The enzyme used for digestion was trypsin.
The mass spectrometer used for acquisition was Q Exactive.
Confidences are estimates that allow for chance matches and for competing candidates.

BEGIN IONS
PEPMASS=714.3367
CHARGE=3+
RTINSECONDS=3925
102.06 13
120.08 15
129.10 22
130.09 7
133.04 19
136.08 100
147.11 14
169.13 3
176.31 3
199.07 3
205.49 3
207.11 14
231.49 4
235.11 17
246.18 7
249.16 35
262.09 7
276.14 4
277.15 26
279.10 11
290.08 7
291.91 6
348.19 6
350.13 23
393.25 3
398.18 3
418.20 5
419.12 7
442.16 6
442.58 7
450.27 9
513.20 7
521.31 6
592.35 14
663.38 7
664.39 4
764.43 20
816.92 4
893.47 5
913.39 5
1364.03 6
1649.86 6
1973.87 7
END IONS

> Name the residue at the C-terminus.
K, lysine.

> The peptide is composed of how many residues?
19 residues in total.

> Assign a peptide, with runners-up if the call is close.
LYAYDYAVC[+57.0215]EETAAAGFVK [99%]

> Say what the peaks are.
m/z 147.11: y1+
m/z 246.18: y2+
m/z 393.25: y3+
m/z 450.27: y4+
m/z 521.31: y5+
m/z 592.35: y6+
m/z 663.38: y7+
m/z 764.43: y8+
m/z 893.47: y9+
m/z 277.15: b2+
m/z 348.19: b3+
m/z 129.10: y1-H2O+
m/z 130.09: y1-NH3+
m/z 249.16: a2+
m/z 207.11: internal YA-CO
m/z 235.11: internal YA
m/z 262.09: internal C[+57.0215]E-CO
m/z 276.14: internal AGF
m/z 279.10: internal YD
m/z 290.08: internal C[+57.0215]E
m/z 350.13: internal AYD
m/z 419.12: internal C[+57.0215]EE
m/z 442.16: internal YDY
m/z 513.20: internal YAYD
m/z 102.06: imm(E)
m/z 120.08: imm(F)
m/z 133.04: imm(C(cam))
m/z 136.08: imm(Y)

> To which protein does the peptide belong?
2',3'-cyclic-nucleotide 2'-phosphodiesterase/3'-nucleotidase (HMPREF9195_00555, A0AA87TFS9, Treponema medium), residues 81 to 99.